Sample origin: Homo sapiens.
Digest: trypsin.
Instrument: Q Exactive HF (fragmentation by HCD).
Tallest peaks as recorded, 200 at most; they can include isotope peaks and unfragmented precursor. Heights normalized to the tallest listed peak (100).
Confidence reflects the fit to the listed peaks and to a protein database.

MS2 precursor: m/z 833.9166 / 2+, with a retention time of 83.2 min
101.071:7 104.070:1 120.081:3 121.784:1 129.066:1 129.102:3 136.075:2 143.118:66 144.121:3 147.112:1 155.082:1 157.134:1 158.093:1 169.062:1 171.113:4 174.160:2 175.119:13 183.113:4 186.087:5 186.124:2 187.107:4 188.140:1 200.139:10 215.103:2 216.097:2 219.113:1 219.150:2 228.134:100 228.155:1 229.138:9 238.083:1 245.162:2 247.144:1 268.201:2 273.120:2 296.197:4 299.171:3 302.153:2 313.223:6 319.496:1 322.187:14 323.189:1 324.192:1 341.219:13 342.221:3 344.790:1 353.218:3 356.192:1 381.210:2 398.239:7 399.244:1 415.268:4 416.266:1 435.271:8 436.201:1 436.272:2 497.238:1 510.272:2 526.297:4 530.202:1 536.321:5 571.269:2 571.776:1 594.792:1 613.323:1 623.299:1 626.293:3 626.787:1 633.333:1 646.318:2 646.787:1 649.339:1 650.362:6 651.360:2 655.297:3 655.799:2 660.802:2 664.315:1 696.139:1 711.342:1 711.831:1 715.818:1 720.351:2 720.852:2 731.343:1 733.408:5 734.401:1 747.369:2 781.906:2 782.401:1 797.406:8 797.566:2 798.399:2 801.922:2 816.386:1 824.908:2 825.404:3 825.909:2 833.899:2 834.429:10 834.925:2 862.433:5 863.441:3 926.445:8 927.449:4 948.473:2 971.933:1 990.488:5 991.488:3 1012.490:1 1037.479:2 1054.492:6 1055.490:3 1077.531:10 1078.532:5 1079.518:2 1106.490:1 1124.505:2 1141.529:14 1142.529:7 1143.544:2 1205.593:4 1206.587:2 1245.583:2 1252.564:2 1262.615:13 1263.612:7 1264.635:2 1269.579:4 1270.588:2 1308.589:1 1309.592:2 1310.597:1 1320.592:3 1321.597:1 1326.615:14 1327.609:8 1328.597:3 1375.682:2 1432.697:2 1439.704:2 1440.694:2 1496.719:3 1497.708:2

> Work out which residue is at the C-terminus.
Arginine, R.

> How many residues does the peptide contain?
Length: 14 residues.

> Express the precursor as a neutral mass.
Applying (m/z − 1.00728) × 2 yields 1665.819 Da.

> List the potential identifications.
[Carbamidomethyl]-LGIGQSQEM[Oxidation]NTLFR (highly likely, 90%)

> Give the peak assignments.
101.071 [Q immonium], 120.081 [F immonium], 143.118 [a(1)], 144.121 [a(1)+i], 158.093 [y(1)-NH3], 171.113 [b(1)], 175.119 [y(1)], 186.087 [int GQ], 200.139 [a(2)], 216.097 [int QS], 228.134 [b(2)], 229.138 [b(2)+i], 273.120 [int GQS], 299.171 [int IGQ], 313.223 [a(3)], 322.187 [y(2)], 323.189 [y(2)+i], 341.219 [b(3)], 342.221 [b(3)+i], 356.192 [int GIGQ], 398.239 [b(4)], 399.244 [b(4)+i], 435.271 [y(3)], 436.272 [y(3)+i], 526.297 [b(5)], 536.321 [y(4)], 571.269 [y(9)^2], 571.776 [y(9)^2+i], 613.323 [b(6)], 626.293 [y(10)-H2O^2], 626.787 [y(10)-NH3^2], 633.333 [y(5)-NH3], 650.362 [y(5)], 651.360 [y(5)+i], 655.297 [y(11)-NH3^2], 655.799 [y(11)-NH3^2+i], 711.342 [y(12)-H2O^2], 711.831 [y(12)-NH3^2], 720.351 [y(12)^2], 720.852 [y(12)^2+i], 797.406 [y(6)], 824.908 [precursor-H2O^2], 825.404 [precursor-NH3^2], 825.909 [precursor-NH3^2+i], 926.445 [y(7)], 927.449 [y(7)+i], 1037.479 [y(8)-NH3], 1054.492 [y(8)], 1055.490 [y(8)+i], 1077.531 [y(9)-CH4SO], 1078.532 [y(9)-CH4SO+i], 1124.505 [y(9)-NH3], 1141.529 [y(9)], 1142.529 [y(9)+i], 1205.593 [y(10)-CH4SO], 1206.587 [y(10)-CH4SO+i], 1252.564 [y(10)-NH3], 1262.615 [y(11)-CH4SO], 1263.612 [y(11)-CH4SO+i], 1269.579 [y(10)], 1270.588 [y(10)+i], 1308.589 [y(11)-H2O], 1309.592 [y(11)-NH3], 1310.597 [y(11)-NH3+i], 1326.615 [y(11)], 1327.609 [y(11)+i], 1439.704 [y(12)], 1496.719 [y(13)]

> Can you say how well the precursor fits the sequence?
A theoretical m/z of 833.9145 puts the error at +2.5 ppm.

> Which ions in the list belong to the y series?
y1, y2, y3, y4, y5, y6, y7, y8, y9, y10, y11, y12 and y13.

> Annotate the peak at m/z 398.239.
Ion: b(4). m/z: 398.239. Corresponds to the first 4 residues (LGIG), charge 1+.

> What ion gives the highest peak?
You are looking at b(2) at m/z 228.134, which corresponds to the first 2 residues (LG), charge 1+.